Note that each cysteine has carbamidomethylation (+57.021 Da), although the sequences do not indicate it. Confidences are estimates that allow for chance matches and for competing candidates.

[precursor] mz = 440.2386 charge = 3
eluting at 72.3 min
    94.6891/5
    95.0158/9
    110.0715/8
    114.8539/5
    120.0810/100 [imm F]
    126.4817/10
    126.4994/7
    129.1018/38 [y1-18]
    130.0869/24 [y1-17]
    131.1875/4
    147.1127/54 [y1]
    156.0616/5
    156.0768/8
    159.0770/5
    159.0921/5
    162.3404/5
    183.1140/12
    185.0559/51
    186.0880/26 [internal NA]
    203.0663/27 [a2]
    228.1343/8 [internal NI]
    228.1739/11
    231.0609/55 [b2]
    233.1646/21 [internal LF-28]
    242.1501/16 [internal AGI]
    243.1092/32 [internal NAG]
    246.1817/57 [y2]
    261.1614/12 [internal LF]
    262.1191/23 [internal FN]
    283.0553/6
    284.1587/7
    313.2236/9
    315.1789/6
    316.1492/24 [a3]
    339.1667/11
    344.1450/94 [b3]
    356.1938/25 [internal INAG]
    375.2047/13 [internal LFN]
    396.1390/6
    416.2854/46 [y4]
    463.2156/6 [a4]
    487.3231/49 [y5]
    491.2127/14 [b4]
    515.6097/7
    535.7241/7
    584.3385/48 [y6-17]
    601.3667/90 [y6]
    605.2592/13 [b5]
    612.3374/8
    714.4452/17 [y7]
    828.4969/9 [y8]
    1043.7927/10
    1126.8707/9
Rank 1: DDLFNINAGIVK [confident]
Modified residues: none; Chemical formula: C59H95N15O19; Precursor mass error: +0.8 ppm; Explained intensity: 80%; Cleavages seen: 9 of 11; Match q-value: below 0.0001; Protein match: Malate dehydrogenase (SMACR_07106, A0A8S8ZPP0); Protein positions: 89-100; Organism: Sordaria macrospora

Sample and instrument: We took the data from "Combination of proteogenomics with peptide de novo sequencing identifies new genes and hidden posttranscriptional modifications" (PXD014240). organism=Sordaria macrospora. Peptides were generated by digestion with trypsin.